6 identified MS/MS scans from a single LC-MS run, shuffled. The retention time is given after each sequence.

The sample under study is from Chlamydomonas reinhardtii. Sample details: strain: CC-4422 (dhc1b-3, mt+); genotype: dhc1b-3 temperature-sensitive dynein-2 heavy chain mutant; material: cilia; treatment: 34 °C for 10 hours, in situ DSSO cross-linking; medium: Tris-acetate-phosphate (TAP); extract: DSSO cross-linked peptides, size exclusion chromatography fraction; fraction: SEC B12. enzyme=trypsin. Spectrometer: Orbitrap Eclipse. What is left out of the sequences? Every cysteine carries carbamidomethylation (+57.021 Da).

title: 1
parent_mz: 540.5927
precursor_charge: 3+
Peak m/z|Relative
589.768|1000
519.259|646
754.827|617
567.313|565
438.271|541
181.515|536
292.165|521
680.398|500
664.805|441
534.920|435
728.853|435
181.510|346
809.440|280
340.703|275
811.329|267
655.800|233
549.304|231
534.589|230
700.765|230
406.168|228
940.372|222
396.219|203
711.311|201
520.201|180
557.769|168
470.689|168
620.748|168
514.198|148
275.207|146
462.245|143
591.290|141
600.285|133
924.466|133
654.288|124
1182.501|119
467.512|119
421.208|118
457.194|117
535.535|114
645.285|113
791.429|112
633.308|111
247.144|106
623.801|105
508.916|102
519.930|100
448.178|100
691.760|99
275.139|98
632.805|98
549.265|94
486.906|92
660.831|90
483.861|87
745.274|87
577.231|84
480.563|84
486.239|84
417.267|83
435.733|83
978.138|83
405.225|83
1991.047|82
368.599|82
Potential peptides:
* YKEM[+15.9949]QDELEYKK 99%
Explained peaks: y2 (275.21); y3 (438.27); y4 (567.31); y5 (680.40); y5(2+) (340.70); y6 (809.44); y6(2+) (405.23); y7 (924.47); y9(2+) (600.29); y10(2+) (664.81); y11(2+) (728.85); y11(3+) (486.24); b2 (292.17); b3 (421.21); b6 (811.33); b6(2+) (406.17); b7 (940.37); b7(2+) (470.69); b9 (1182.50); y4-H2O (549.30); y6-H2O (791.43); y6-H2O(2+) (396.22); y10-CH4SO(2+) (632.81); y10-H2O(2+) (655.80); b2-NH3 (275.14); parent-CH4SO(3+) (519.26); parent-H2O(3+) (534.59); parent-NH3(3+) (534.92); y10-CH4SO(2+) 13C (633.31)
Eluted at 19.7 min

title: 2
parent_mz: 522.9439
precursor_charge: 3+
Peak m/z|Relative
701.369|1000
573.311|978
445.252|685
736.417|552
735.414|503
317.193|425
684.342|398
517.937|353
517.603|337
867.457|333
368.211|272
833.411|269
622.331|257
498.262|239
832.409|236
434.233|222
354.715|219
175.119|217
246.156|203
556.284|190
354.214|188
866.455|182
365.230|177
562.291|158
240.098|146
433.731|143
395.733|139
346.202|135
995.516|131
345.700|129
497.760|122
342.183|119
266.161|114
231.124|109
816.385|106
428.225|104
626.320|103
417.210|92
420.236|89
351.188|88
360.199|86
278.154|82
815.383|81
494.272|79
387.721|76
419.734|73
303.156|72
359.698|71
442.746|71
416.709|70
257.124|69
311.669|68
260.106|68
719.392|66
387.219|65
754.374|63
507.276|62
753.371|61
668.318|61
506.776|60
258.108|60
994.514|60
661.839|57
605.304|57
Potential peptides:
* KHVEQLMQQQAAR 99%
Explained peaks: y1 (175.12); y2 (246.16); y3 (317.19); y4 (445.25); y5 (573.31); y6 (701.37); y6(2+) (351.19); y7 (832.41); y7(2+) (416.71); b2 (266.16); b3 (365.23); b4 (494.27); b5 (622.33); b5(2+) (311.67); b6 (735.41); b6(2+) (368.21); b7 (866.46); b7(2+) (433.73); b8 (994.51); b8(2+) (497.76); y4-NH3 (428.23); y5-NH3 (556.28); y6-NH3 (684.34); y7-NH3 (815.38); b5-NH3 (605.30); b5-NH3(2+) (303.16); b6-NH3(2+) (359.70); internal EQ-H2O (240.10); internal QQ (257.12); internal EQ (258.11); internal MQ (260.11)
Eluted at 18.7 min

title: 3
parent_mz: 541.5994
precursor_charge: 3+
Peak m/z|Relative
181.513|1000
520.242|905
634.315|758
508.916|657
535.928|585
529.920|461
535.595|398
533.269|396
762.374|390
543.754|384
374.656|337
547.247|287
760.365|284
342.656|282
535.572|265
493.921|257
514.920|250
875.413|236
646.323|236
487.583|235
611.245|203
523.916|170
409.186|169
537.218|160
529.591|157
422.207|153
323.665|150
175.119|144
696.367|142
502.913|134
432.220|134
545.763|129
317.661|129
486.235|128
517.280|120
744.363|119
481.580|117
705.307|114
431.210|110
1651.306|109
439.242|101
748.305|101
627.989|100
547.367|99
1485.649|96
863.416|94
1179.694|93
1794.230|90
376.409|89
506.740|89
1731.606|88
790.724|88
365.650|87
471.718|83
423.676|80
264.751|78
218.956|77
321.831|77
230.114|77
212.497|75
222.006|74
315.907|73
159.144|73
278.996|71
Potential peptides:
* KM[+15.9949]QLENTQTTQER 99%
Explained peaks: y1 (175.12); y3 (432.22); y4 (533.27); y5 (634.32); y5(2+) (317.66); y6 (762.37); y7 (863.42); b4 (517.28); b5 (646.32); b5(2+) (323.67); b6 (760.37); b7(2+) (431.21); b9(2+) (545.76); y6-H2O (744.36); b6-CH4SO (696.37); b7-H2O(2+) (422.21); b8-H2O(2+) (486.24); parent-H2O(3+) (535.60); parent-NH3(3+) (535.93)
Eluted at 16.2 min

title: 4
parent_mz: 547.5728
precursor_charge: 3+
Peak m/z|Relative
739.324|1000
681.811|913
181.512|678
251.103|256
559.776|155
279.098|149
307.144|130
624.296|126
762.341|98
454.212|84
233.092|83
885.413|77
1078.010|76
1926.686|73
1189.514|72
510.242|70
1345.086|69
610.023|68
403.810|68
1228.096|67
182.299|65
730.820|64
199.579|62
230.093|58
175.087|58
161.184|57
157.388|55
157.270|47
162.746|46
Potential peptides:
* YDDEVRFDFFCK 99%
Explained peaks: y2 (307.14); y3 (454.21); y7(2+) (510.24); y8(2+) (559.78); y9(2+) (624.30); y10(2+) (681.81); y11(2+) (739.32); b2 (279.10); a2 (251.10)
Eluted at 62.2 min

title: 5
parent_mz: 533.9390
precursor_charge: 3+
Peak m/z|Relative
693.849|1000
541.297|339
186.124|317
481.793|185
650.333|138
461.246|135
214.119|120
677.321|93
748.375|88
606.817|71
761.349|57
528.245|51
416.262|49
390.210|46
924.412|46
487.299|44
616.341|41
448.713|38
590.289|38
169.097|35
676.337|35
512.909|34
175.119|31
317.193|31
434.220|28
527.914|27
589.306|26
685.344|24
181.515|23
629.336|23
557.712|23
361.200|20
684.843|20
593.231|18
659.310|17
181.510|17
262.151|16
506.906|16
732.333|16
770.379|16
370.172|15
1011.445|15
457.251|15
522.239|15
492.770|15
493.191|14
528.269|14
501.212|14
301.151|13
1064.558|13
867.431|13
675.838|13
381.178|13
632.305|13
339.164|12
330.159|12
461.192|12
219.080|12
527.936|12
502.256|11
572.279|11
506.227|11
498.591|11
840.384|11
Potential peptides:
* NVSSMPAAGRPSGAAAR 99%
Explained peaks: y1 (175.12); y3 (317.19); y7 (629.34); y10(2+) (457.25); y11(2+) (492.77); y12(2+) (541.30); y13(2+) (606.82); y14(2+) (650.33); y15(2+) (693.85); b2 (214.12); b3 (301.15); y12-NH3 (1064.56); y15-H2O(2+) (684.84); b4-H2O (370.17); b5-H2O (501.21); a2 (186.12); parent-H2O(3+) (527.94); parent-NH3(3+) (528.27); internal PA (169.10); internal SM (219.08); y15-H2O(2+) 13C (685.34)
Eluted at 22.6 min

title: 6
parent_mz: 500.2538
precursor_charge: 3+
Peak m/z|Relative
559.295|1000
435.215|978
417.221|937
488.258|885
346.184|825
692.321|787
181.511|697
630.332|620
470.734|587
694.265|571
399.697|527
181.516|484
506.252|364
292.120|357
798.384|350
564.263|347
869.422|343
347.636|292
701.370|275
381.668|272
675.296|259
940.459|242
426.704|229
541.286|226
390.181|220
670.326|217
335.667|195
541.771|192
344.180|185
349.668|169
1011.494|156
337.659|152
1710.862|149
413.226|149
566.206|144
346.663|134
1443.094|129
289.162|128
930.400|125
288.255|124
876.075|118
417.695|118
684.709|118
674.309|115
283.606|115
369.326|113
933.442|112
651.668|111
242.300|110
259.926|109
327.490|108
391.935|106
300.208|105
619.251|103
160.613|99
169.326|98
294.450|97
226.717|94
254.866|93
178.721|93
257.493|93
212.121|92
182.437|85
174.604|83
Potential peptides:
* RQQQEQAAAAAGGGR 99%
Explained peaks: y3 (289.16); y4 (346.18); y5 (417.22); y6 (488.26); y7 (559.30); y8 (630.33); y9 (701.37); b3 (413.23); b4 (541.29); b5 (670.33); b5(2+) (335.67); b6 (798.38); b6(2+) (399.70); b7 (869.42); b7(2+) (435.22); b8 (940.46); b8(2+) (470.73); b9 (1011.49); b9(2+) (506.25); b10(2+) (541.77); b7-NH3(2+) (426.70)
Eluted at 11.7 min